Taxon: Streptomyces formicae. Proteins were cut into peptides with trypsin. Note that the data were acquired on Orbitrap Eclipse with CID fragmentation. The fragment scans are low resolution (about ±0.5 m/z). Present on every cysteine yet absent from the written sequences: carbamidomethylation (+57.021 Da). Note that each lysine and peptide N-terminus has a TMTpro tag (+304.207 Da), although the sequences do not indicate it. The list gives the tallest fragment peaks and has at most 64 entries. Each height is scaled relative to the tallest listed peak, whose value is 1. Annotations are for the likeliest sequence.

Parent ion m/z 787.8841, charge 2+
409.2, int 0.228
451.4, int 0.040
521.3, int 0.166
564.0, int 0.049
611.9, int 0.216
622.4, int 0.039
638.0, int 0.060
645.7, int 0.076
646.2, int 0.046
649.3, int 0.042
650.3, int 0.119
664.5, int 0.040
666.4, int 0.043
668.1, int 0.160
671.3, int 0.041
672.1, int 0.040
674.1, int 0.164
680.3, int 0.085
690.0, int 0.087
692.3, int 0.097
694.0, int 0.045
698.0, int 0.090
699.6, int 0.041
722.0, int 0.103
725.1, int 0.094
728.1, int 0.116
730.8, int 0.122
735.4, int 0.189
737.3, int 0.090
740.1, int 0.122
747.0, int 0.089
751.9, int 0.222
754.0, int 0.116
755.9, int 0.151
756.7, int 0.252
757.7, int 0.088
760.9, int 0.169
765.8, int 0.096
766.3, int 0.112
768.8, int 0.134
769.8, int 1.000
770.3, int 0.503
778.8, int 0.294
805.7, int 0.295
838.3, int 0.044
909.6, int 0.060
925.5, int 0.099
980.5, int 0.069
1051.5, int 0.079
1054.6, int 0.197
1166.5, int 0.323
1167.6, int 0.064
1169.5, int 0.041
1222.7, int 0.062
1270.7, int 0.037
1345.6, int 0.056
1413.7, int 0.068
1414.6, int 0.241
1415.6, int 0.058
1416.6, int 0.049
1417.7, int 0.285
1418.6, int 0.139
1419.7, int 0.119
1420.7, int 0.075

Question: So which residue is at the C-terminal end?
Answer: Arginine, R.

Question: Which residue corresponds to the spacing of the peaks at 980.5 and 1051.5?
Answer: Difference 71.0, in line with alanine (A) (residue mass 71.0).

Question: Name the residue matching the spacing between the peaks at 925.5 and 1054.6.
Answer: The step is 129.1; glutamate (E) has residue mass 129.0 and matches it.

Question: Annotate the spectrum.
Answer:
* 1166.5 = b9
* 778.8 = prec-H2O 2+
* 409.2 = y3
* 1054.6 = y10
* 521.3 = b2
* 650.3 = b3
* 925.5 = y9
* 737.3 = b4 or y7
* 1051.5 = b8
* 980.5 = b7
* 1167.6 = b9 13C
* 909.6 = b6
* 666.4 = y6
* 649.3 = y6-NH3
* 1169.5 = y11
* 622.4 = a3

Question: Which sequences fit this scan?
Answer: TDESTAAADSFR (confidence 99%)

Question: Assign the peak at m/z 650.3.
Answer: The annotation at m/z 650.3 is b3, which stands for the first 3 residues (TDE), charge 1+.